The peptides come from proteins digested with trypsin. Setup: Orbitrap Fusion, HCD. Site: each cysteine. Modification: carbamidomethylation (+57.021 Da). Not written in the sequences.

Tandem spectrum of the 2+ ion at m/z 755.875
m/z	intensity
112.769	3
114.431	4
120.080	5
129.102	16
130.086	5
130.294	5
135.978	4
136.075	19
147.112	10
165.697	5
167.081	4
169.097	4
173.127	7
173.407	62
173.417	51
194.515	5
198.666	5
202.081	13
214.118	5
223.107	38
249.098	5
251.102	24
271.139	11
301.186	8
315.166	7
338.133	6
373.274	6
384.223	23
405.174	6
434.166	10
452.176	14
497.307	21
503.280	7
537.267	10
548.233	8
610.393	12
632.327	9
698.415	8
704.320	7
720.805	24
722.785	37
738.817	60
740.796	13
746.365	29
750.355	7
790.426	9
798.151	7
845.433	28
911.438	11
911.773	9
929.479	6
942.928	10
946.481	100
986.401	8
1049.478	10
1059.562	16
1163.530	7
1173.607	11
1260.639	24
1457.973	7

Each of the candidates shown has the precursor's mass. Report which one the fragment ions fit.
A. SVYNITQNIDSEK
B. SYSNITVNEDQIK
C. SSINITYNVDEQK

Option: B; peptide: SYSNITVNEDQIK. The matched b and y ions number 1 for A, 12 for B and 1 for C.

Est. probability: 0.99
Peak annotations:
946.48,y8
223.11,a2
746.37,y6
845.43,y7
1260.64,y11
251.10,b2
136.08,immonium Y
1059.56,y9
129.10,y1-H2O
452.18,b4
1173.61,y10
147.11,y1
434.17,b4-H2O
632.33,y5
548.23,b5-NH3
503.28,y4
315.17,internal SNI
338.13,b3
130.09,y1-NH3